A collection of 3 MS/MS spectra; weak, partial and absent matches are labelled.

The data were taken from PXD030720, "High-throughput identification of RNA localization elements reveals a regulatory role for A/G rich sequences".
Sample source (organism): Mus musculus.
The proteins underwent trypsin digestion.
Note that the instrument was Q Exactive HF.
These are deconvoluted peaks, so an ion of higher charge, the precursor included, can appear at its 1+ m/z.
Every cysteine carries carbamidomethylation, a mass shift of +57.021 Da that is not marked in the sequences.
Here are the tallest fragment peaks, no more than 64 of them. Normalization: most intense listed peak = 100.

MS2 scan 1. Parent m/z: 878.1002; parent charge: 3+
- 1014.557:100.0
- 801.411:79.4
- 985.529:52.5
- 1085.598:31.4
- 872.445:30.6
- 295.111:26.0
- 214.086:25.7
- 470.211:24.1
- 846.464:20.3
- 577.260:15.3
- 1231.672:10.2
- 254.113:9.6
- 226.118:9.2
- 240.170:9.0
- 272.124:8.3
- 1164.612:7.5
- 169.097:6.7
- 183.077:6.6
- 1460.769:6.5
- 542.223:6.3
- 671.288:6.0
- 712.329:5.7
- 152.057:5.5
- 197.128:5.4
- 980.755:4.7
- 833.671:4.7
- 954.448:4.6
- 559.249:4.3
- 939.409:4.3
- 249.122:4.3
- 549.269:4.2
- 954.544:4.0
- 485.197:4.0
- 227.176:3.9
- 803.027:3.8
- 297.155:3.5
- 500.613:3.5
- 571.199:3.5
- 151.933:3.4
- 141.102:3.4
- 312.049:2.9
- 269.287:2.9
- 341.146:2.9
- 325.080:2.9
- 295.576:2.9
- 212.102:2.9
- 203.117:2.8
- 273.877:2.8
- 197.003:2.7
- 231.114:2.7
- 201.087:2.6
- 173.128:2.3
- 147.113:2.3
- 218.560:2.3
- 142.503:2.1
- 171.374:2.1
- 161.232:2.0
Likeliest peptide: (ac)-ASASSGPAAAGFSSLDAGAPAGTAAAASGIK [possible]
Annotation: y1 at 147.113, b2-H2O at 183.077, b2 at 201.087, internal-GPA at 226.118, b3-H2O at 254.113, b3 at 272.124, internal-GPAA at 297.155, b4-H2O at 341.146, b6-H2O at 485.197, y10 at 846.464, y12 at 1014.557, y13 at 1085.598

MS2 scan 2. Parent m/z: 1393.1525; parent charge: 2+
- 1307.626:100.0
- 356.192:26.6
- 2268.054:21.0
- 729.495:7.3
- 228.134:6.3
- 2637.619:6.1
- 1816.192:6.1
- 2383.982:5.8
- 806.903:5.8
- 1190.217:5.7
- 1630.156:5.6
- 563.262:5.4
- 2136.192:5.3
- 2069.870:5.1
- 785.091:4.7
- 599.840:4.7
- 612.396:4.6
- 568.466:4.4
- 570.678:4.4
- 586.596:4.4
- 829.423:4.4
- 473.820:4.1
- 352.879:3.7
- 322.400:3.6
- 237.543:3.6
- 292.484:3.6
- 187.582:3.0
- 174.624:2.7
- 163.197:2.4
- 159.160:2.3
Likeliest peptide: VQQYPFTEDQEIPETDWEVYLR [possible]
Annotation: b2 at 228.134, b3 at 356.192, y10 at 1307.626

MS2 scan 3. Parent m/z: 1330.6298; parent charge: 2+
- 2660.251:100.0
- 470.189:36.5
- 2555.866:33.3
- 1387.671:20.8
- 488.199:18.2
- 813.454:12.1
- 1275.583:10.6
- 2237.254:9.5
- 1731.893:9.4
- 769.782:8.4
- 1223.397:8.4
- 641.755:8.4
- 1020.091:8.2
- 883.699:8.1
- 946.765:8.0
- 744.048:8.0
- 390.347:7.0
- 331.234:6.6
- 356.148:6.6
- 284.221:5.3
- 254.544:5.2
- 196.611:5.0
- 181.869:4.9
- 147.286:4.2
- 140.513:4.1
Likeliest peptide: DGDVTITNDGATILSMMDVDHQIAK [possible]
Annotation: y3 at 331.234, b5-H2O at 470.189, b5 at 488.199, y12 at 1387.671, parent at 2660.251